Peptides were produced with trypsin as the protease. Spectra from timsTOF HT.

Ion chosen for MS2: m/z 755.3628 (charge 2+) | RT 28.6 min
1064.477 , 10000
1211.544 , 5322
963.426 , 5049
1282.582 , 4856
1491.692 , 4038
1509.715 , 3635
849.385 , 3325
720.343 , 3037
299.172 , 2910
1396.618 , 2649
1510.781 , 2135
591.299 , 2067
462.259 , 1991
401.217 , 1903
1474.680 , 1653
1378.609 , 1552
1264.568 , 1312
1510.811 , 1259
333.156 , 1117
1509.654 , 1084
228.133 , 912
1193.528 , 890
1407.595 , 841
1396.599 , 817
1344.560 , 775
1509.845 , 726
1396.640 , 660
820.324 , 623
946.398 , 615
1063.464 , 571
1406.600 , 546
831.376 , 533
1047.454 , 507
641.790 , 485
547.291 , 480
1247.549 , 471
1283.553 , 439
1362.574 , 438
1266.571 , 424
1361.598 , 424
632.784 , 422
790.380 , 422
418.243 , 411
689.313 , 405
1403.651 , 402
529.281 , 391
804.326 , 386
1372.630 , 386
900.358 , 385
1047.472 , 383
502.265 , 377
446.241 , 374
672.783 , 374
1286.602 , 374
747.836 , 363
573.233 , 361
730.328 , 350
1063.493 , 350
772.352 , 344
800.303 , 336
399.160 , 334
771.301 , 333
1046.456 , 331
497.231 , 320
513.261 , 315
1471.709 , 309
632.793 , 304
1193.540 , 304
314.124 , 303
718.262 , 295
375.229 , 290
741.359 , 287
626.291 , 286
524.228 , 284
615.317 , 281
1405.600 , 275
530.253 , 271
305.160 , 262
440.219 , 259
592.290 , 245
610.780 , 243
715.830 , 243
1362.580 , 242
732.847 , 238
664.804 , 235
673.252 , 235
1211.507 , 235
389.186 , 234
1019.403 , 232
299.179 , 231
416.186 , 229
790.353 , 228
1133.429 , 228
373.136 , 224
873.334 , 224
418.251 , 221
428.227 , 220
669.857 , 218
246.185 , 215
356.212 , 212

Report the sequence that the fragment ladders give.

Precursor neutral mass is 1508.711 Da (m/z 755.3628, charge state 2+).

Take water plus a proton (19.018) as the start and read the y series from the C-terminus:
y2 246.185: +227.167 = a gap, perhaps K + V
y3 375.229: +129.044 = E
y4 462.259: +87.030 = S
y5 591.299: +129.040 = E
y6 720.343: +129.044 = E
y7 849.385: +129.042 = E
y8 963.426: +114.041 = N
y9 1064.477: +101.051 = T
y10 1211.544: +147.067 = F
y11 1282.582: +71.038 = A
y12 1396.618: +114.036 = N
Taking the last y ion from MH+ leaves 113.10 = L/I

With a proton (1.007) as the starting point, the b ladder from the N-terminus reads:
b2 228.133: +227.126 = a gap, perhaps A + R, or L/I + N, or Q + V
b3 299.172: +71.039 = A
b4 446.241: +147.069 = F
b5 547.291: +101.050 = T
b7 790.380: +243.089 = a gap, perhaps D + Q, or E + N, or G + W

Together the steps give LNAFTNEEESE{227.167}, with each open stretch written as its mass. Read L as L or I.

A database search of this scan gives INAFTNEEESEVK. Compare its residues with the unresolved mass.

VK accounts for the 227.167 gap (calc. 227.163).
The peptide's calculated mass is 1508.699 Da.

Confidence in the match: almost certain
Fragment matches: y2 (246.185), y3 (375.229), y4 (462.259), y5 (591.299), y6 (720.343), y7 (849.385), y8 (963.426), y9 (1064.477), y10 (1211.544), y11 (1282.582), y11++ (641.790), y12 (1396.618), b2 (228.133), b3 (299.172), b4 (446.241), b5 (547.291), b7 (790.380), y7-H2O (831.376), y7-H2O++ (416.186), y8-NH3 (946.398), y9-H2O (1046.456), y9-NH3 (1047.454), y9-NH3++ (524.228), y10-H2O (1193.528), y11-H2O (1264.568), y11-H2O++ (632.784), y12-H2O (1378.609), b4-H2O (428.227), b5-H2O (529.281), b5-NH3 (530.253), b7-H2O (772.352), a4 (418.243), precursor (1509.715), NAF internal (333.156), NEE internal (373.136)